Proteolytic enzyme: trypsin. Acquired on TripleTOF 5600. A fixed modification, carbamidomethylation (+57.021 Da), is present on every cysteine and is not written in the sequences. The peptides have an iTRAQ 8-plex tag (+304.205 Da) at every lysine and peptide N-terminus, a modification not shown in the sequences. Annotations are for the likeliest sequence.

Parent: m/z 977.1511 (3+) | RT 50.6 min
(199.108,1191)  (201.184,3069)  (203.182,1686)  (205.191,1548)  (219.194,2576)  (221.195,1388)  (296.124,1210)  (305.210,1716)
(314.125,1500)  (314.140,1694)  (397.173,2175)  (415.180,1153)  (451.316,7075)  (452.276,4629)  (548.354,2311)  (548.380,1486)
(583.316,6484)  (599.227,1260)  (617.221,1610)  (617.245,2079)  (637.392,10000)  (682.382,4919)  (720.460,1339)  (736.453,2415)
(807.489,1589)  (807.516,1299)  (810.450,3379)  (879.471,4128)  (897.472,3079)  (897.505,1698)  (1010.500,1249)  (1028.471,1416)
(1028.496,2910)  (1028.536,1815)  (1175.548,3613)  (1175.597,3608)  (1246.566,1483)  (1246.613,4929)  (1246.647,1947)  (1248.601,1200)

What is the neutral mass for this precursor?
By the relation M = (m/z − 1.00728) × 3, M is 2928.431 Da.

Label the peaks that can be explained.
- 451.316: y_1
- 637.392: y_2
- 736.453: y_3
- 807.489: y_4
- 452.276: b_1
- 583.316: b_2
- 682.382: b_3
- 810.450: b_4
- 897.472: b_5
- 1028.496: b_6
- 1175.597: b_7
- 1246.613: b_8
- 879.471: b_5-18
- 1010.500: b_6-18
- 199.108: internal PT
- 415.180: internal PTDT
- 305.210: tag ion

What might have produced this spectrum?
FMVQSMFAPTDTSDMEAVWK [confident]